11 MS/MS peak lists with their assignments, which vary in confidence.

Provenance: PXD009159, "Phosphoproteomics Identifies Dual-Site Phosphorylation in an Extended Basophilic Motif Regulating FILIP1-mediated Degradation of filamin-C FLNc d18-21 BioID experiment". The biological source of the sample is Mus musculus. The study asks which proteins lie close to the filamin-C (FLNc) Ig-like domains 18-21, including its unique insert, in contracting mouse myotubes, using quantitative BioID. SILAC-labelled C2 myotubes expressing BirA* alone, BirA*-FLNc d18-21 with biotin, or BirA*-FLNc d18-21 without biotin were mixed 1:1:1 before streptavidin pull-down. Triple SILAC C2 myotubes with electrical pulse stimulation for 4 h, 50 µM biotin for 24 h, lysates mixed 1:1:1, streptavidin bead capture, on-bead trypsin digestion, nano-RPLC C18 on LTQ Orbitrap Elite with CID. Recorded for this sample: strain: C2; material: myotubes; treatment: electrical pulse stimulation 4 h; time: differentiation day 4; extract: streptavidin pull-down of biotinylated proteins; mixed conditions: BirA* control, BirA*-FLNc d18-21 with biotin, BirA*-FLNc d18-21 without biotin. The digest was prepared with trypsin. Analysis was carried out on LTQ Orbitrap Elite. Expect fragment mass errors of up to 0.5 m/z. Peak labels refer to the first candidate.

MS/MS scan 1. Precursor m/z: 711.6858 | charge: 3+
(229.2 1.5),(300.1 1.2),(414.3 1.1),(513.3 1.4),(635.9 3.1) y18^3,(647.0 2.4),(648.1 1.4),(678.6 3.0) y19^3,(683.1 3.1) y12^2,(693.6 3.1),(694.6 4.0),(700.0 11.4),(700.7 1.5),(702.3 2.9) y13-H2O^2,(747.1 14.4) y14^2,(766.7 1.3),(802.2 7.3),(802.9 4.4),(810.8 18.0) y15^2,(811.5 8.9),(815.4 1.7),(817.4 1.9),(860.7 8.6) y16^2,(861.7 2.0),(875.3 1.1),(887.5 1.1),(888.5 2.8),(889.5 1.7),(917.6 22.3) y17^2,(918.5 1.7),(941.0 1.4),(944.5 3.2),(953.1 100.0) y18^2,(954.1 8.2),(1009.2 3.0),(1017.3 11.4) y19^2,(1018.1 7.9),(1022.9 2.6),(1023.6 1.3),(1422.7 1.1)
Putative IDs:
* VEANVQAGAGEGK[Label:13C(6)15N(2)]WEESEVK[Label:13C(6)15N(2)] - fairly high, 90%
PTMs: a heavy SILAC label on K13 and a heavy SILAC label on K20 | Monoisotopic mass: 2132.0357 Da | Bonds covered: 7 of 19 | Observed mass: 2132.036 Da

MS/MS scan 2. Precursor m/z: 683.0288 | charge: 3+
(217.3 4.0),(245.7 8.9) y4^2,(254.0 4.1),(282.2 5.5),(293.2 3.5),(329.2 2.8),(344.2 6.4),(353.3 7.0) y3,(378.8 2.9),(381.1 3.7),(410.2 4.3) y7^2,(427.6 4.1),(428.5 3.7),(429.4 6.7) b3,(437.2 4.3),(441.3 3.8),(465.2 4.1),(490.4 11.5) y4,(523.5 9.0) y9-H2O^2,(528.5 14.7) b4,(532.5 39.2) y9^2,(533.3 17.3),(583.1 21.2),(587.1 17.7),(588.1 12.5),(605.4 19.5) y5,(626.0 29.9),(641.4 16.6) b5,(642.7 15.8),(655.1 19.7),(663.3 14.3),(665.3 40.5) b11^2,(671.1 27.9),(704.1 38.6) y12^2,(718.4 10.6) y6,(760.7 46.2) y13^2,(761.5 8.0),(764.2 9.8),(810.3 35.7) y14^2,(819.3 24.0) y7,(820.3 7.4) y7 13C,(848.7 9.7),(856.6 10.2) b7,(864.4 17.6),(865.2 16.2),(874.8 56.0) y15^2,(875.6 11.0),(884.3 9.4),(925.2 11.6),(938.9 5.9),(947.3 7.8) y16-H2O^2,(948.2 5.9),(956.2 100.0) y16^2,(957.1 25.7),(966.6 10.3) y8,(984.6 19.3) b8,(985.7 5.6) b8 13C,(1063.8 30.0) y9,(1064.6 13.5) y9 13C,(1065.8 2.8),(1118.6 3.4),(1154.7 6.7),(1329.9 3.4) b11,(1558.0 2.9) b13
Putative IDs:
* K[Label:13C(6)15N(2)]YEVLSQQPFTLDHAPR[Label:13C(6)15N(4)] - high, 99%
PTMs: a heavy SILAC label on K1 and a heavy SILAC label on R17 | Monoisotopic mass: 2046.0653 Da | Bonds covered: 13 of 16 | Observed mass: 2046.065 Da

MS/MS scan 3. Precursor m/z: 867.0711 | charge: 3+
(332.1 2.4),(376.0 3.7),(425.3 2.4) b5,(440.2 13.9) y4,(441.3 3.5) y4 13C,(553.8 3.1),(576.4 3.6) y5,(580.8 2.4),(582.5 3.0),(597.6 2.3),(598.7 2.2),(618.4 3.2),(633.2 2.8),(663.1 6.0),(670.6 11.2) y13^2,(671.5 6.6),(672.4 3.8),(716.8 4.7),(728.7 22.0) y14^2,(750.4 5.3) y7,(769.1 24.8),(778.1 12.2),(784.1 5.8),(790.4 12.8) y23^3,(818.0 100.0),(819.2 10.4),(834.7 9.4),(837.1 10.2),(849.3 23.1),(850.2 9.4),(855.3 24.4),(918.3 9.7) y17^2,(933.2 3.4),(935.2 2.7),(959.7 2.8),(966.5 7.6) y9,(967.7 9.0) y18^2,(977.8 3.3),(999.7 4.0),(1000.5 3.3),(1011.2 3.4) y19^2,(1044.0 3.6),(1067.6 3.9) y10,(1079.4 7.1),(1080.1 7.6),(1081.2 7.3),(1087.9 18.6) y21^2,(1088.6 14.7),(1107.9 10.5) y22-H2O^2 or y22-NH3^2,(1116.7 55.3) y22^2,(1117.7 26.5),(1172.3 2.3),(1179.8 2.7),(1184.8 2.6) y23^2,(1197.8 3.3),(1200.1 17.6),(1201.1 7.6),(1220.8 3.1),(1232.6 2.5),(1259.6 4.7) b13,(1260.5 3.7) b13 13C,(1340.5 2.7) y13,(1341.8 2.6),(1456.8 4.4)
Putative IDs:
* GSSK[Label:13C(6)15N(2)]GPGSVYTDDGSETSESSK[Label:13C(6)15N(2)]PASR[Label:13C(6)15N(4)] - high, 99%
PTMs: a heavy SILAC label on K4, a heavy SILAC label on K22 and a heavy SILAC label on R26 | Monoisotopic mass: 2598.1892 Da | Bonds covered: 13 of 25 | Observed mass: 2598.191 Da

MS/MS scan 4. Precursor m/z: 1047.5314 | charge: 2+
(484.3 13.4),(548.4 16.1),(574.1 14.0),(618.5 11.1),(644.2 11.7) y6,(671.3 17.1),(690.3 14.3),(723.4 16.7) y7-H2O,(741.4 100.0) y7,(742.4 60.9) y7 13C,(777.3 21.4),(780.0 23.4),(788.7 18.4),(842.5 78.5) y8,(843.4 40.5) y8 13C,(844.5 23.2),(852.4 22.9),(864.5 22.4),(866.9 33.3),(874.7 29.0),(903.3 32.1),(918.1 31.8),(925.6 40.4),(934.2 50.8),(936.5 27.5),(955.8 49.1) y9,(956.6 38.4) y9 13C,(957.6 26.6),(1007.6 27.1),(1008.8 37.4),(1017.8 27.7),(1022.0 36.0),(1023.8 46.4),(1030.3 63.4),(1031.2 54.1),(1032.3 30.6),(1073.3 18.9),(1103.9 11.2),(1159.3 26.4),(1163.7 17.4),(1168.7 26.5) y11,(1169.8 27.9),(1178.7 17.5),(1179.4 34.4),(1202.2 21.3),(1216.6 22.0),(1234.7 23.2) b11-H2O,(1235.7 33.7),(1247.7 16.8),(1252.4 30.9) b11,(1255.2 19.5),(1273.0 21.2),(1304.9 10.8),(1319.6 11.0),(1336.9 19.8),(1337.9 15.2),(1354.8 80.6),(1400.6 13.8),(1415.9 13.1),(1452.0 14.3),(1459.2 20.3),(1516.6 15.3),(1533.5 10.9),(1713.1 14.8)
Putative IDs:
* MVWSTYSANVLTPSATVTR[Label:13C(6)15N(4)] - medium, 75%
Observed mass: 2093.048 Da

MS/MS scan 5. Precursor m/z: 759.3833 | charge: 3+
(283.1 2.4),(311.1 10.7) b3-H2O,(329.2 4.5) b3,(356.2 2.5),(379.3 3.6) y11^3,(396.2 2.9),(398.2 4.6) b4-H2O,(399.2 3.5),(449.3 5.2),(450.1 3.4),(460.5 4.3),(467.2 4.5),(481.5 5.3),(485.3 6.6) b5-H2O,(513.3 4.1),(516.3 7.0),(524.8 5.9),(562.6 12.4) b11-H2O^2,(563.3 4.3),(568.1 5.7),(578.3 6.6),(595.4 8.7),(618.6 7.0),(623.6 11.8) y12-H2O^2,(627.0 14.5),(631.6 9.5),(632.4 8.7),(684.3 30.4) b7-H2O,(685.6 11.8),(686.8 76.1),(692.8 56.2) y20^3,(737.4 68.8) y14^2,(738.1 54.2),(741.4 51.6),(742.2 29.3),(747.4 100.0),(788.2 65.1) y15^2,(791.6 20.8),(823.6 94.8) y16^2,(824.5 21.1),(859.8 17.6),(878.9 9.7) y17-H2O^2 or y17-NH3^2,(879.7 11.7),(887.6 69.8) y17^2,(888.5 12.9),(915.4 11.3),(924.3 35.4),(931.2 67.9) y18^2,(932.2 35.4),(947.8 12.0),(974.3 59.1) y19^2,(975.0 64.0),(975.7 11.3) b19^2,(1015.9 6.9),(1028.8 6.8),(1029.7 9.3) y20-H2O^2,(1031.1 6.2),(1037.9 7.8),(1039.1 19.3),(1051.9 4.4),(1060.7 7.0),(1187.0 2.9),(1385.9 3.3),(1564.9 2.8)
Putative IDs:
* EAQSSQATPLQTNK[Label:13C(6)15N(2)]PGSSEATK[Label:13C(6)15N(2)] - high, 99%
PTMs: a heavy SILAC label on K14 and a heavy SILAC label on K22 | Monoisotopic mass: 2275.1263 Da | Bonds covered: 9 of 21 | Observed mass: 2275.128 Da

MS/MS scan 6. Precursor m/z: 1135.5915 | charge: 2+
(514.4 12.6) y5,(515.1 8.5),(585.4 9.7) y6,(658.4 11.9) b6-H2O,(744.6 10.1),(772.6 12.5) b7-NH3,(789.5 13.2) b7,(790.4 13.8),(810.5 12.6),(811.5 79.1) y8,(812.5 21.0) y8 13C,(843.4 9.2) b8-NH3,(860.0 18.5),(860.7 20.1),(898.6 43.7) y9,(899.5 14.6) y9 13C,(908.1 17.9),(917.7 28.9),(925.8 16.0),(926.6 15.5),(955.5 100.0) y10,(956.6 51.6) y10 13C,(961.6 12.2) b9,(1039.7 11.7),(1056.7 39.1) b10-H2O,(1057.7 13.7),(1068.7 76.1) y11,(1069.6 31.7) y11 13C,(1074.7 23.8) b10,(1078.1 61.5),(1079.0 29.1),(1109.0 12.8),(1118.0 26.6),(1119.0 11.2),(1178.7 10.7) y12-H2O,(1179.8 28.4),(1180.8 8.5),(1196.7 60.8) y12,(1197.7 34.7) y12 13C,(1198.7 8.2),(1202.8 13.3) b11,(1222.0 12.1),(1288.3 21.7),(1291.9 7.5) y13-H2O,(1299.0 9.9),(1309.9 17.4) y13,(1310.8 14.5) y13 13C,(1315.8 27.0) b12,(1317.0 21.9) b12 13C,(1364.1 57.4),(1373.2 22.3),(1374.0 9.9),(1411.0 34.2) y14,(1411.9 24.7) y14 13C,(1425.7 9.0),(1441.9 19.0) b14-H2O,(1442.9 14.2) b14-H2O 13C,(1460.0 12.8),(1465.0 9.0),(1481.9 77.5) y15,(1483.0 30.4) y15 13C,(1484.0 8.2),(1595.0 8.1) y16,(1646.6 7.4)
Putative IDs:
* ISFVDNIATLQLGSPEASQSGK[Label:13C(6)15N(2)] - high, 99%
PTMs: a heavy SILAC label on K22 | Monoisotopic mass: 2269.1681 Da | Bonds covered: 11 of 21 | Observed mass: 2269.168 Da

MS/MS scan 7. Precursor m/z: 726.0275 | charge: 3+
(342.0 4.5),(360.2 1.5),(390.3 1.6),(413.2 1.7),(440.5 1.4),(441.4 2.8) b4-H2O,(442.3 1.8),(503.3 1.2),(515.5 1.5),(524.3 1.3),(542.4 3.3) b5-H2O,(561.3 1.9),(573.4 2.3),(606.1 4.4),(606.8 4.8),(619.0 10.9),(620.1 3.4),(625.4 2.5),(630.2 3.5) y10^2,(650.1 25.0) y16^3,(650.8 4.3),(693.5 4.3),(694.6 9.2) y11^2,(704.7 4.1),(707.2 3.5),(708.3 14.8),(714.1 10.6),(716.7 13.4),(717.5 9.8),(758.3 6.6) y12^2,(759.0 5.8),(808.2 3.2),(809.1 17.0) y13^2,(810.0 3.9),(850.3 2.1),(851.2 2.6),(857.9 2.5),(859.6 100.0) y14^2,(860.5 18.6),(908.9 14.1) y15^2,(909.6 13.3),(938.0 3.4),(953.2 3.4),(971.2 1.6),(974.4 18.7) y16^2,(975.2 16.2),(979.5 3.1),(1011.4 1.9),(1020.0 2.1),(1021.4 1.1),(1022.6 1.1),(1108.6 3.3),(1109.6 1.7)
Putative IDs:
* EVMVTTQEQTHISHEQIR[Label:13C(6)15N(4)] - high, 99%
PTMs: a heavy SILAC label on R18 | Monoisotopic mass: 2175.0618 Da | Bonds covered: 7 of 17 | Observed mass: 2175.061 Da

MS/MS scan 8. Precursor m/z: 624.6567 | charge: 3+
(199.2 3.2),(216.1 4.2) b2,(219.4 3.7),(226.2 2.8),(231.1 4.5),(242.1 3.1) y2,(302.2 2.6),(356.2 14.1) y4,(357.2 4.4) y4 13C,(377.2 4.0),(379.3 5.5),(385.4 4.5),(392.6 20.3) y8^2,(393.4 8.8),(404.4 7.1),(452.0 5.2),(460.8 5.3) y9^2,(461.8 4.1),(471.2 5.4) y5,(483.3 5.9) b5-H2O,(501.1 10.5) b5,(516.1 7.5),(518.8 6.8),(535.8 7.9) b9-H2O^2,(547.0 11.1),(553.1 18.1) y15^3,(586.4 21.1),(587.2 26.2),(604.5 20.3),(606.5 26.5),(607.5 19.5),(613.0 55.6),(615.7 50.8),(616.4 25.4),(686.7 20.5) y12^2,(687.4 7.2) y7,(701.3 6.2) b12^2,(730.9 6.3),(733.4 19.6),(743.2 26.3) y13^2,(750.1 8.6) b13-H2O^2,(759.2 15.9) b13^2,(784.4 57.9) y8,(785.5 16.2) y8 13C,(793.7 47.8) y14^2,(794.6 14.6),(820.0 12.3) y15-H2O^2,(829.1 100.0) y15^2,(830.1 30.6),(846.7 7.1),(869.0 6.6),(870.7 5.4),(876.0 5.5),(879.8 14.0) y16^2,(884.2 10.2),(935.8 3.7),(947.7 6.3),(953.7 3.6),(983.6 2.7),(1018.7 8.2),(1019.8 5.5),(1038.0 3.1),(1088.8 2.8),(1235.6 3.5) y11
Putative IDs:
* NTATIK[Label:13C(6)15N(2)]WEK[Label:13C(6)15N(2)]PESDGGSK[Label:13C(6)15N(2)] - high, 99%
PTMs: a heavy SILAC label on K6, a heavy SILAC label on K9 and a heavy SILAC label on K17 | Monoisotopic mass: 1870.9487 Da | Bonds covered: 12 of 16 | Observed mass: 1870.948 Da

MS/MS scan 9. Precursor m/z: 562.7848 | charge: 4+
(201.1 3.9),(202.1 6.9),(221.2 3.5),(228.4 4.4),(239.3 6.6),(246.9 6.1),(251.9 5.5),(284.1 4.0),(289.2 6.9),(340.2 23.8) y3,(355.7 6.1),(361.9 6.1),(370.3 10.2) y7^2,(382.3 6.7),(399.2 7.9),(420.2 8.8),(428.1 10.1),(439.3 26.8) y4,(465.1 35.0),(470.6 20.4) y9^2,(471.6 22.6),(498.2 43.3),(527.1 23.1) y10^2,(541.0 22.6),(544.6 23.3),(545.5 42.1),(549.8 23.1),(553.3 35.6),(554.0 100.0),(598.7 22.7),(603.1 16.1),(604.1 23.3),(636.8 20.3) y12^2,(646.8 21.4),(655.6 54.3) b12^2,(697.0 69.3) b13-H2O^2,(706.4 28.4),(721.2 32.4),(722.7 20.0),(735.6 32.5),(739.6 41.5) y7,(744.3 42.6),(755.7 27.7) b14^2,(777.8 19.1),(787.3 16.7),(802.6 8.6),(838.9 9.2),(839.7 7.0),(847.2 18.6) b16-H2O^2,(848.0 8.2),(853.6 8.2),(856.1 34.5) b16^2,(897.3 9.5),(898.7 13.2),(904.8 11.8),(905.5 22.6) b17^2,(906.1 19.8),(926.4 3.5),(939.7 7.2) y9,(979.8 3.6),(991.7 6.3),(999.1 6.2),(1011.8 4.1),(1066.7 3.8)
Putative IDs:
* ETHK[Label:13C(6)15N(2)]DDGGQYGITVSNVVGQK[Label:13C(6)15N(2)] - fairly high, 90%
PTMs: a heavy SILAC label on K4 and a heavy SILAC label on K21 | Monoisotopic mass: 2247.1102 Da | Bonds covered: 7 of 20 | Observed mass: 2247.110 Da

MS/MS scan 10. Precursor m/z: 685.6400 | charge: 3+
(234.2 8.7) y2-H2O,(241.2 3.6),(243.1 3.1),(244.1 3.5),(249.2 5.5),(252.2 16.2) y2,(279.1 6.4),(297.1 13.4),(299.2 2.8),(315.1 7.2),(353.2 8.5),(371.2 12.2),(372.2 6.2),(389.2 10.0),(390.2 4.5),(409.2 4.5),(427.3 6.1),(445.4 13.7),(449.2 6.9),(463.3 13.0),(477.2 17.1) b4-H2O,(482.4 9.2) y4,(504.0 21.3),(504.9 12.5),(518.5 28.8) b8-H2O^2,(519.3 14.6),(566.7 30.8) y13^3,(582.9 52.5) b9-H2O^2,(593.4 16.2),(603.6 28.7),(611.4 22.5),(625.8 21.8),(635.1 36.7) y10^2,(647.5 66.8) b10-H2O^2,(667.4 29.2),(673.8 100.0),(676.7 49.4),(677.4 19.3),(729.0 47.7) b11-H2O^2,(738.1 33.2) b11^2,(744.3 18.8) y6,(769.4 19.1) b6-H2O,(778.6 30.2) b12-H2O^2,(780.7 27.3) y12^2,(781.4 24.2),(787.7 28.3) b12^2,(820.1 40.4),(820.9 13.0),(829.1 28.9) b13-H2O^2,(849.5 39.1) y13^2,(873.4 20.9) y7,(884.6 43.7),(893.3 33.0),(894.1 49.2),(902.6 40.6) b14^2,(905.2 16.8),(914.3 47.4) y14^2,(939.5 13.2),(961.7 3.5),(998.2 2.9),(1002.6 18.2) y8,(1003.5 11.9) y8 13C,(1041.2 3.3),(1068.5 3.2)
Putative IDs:
* EVEHYEEHEEYVTEPK[Label:13C(6)15N(2)] - high, 99%
PTMs: a heavy SILAC label on K16 | Monoisotopic mass: 2053.8996 Da | Bonds covered: 10 of 15 | Observed mass: 2053.898 Da

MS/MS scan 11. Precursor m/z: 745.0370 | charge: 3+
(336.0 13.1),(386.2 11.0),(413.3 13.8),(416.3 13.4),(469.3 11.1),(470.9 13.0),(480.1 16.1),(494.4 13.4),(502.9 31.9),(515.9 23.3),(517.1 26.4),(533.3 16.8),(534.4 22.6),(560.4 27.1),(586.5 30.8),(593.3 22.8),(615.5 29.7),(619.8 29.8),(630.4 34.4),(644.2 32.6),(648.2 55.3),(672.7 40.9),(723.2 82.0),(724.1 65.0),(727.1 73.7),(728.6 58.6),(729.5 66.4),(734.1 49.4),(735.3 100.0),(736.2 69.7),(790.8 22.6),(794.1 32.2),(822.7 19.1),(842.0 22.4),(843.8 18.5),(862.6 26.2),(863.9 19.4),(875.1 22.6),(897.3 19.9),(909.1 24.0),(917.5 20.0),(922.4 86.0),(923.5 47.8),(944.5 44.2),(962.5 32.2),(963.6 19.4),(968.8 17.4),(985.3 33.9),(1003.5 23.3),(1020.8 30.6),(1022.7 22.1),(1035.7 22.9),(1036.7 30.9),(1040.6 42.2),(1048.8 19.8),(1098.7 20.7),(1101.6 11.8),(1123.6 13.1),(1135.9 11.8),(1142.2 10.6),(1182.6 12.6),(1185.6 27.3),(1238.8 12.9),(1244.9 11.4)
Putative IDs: no reliable match
Observed mass: 2232.089 Da